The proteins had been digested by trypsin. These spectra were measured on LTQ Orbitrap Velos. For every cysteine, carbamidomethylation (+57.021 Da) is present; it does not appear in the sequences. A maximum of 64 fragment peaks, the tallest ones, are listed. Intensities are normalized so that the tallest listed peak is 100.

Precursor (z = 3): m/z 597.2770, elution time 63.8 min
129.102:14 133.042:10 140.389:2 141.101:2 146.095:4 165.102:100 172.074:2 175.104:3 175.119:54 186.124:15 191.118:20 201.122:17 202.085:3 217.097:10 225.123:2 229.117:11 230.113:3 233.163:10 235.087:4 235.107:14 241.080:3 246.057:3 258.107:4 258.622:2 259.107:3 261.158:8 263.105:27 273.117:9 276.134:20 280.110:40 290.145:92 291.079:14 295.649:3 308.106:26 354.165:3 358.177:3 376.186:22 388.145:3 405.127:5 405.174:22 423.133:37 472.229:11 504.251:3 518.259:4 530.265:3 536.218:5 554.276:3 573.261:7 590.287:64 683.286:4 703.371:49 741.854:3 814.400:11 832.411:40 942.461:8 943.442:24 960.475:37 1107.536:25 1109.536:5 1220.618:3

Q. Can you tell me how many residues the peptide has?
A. Residue count: 14.

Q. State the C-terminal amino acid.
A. R, arginine.

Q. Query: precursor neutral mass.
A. In daltons, 1788.809, from (m/z − 1.00728) × 3.

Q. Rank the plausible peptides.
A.
1. FCFDLFQEIGKDDR (confident)

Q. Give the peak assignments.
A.
133.042,immonium C(cam)
175.119,y1
186.124,int(GK)
201.122,int(DL-CO)
229.117,int(DL)
230.113,int(QE-CO)
233.163,int(LF-CO)
258.107,int(QE)
258.622,y4-NH3++
261.158,int(LF)
273.117,y2-NH3
276.134,int(FQ)
280.110,a2
290.145,y2
295.649,y5++
308.106,b2
376.186,int(FDL)
388.145,y3-NH3
405.174,y3
423.133,int(CFD)
472.229,y8-NH3++
518.259,int(LFQE)
536.218,int(CFDL)
554.276,y9++
573.261,y5-NH3
590.287,y5
683.286,b5
703.371,y6
741.854,y12++
814.400,y7-H2O
832.411,y7
942.461,y8-H2O
943.442,y8-NH3
960.475,y8
1107.536,y9
1220.618,y10